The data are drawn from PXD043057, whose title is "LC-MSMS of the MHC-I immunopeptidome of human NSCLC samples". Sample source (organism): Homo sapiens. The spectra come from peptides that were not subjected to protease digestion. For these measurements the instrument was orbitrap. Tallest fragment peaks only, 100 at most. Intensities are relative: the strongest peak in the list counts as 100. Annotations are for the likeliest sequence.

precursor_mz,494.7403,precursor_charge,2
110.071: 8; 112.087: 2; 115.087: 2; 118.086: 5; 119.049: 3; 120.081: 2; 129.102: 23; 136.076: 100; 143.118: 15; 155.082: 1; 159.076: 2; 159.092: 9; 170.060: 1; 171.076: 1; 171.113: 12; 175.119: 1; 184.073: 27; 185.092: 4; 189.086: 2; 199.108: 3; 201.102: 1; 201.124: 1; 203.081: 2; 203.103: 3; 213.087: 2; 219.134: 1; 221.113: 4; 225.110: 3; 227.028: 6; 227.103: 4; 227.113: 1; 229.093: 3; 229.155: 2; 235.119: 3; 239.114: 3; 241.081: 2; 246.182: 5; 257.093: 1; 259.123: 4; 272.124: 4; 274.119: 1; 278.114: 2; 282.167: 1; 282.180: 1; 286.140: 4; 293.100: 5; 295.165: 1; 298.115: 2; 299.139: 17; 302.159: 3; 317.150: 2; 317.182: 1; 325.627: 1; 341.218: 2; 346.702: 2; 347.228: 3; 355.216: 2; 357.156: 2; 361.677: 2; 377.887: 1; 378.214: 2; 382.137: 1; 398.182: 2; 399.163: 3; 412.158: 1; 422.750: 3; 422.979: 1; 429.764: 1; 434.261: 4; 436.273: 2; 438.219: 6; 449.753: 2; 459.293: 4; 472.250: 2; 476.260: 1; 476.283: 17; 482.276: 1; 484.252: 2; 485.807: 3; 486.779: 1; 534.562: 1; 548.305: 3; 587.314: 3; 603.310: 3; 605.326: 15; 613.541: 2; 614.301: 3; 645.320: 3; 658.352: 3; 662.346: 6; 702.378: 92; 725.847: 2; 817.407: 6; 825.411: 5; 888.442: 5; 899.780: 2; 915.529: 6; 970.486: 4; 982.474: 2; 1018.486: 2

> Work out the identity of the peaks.
y1 = 118.086, y2 = 246.182, y3 = 347.228, y4 = 434.261, y5 = 548.305, y6 = 662.346, y7 = 825.411, y2-NH3 = 229.155, y6-NH3 = 645.320, a2 = 299.139, int STK = 317.182, imm(Y) = 136.076

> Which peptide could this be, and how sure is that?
{"YYNNSTKV": "99%"}
Looks chimeric with: VADPETRTV/2 at m/z 494.26, with b2 = 171.113, y2 = 219.134, b3 = 286.140, y4 = 476.283, y5 = 605.326, y6 = 702.378, y7 = 817.407, y8 = 888.442